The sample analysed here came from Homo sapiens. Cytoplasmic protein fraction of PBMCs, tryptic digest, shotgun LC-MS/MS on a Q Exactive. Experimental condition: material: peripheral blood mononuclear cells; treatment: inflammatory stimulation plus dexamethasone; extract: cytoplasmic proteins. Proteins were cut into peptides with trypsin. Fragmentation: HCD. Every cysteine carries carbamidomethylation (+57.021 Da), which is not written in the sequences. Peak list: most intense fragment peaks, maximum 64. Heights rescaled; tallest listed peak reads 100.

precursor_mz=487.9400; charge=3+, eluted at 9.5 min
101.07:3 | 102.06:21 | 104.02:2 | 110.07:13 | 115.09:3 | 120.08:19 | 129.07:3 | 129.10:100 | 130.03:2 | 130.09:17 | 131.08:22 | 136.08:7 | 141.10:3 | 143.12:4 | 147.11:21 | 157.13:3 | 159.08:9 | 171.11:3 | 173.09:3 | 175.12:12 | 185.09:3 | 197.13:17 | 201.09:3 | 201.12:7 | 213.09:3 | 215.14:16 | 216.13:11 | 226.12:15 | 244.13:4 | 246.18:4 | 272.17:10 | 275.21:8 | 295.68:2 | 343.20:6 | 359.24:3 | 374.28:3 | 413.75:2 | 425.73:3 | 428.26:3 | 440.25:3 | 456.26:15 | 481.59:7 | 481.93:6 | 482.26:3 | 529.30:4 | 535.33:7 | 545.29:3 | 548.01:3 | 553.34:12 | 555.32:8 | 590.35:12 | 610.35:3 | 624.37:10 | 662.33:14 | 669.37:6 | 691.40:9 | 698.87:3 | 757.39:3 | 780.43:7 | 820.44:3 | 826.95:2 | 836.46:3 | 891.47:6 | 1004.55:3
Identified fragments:
* 147.11 = y1 +K
* 246.18 = y2 +V
* 374.28 = y3 +K
* 590.35 = y5 +TD
* 295.68 = y5++
* 691.40 = y6 +T
* 820.44 = y7 +E
* 891.47 = y8 +A
* 1004.55 = y9 +L
* 610.35 = y11++ +SK
* 129.10 = y1-H2O
* 130.09 = y1-NH3
* 440.25 = b4-H2O
* 553.34 = b5-H2O
* 624.37 = b6-H2O
* 102.06 = a1
* 215.14 = a2
* 481.93 = parent-H2O+++
* 482.26 = parent-NH3+++
* 343.20 = internal-DKV
Peptide matches:
1. ELSKLAETTDKVK (confidence 0.90)
Monoisotopic mass: 1460.8086 Da
Protein: Tyrosine-protein phosphatase non-receptor type 11 (PTPN11, Q06124)
Taxon: Homo sapiens
Precursor neutral mass: 1460.798 Da
Order not shown by the fragments: E1-L2, S3-K4, T9-D10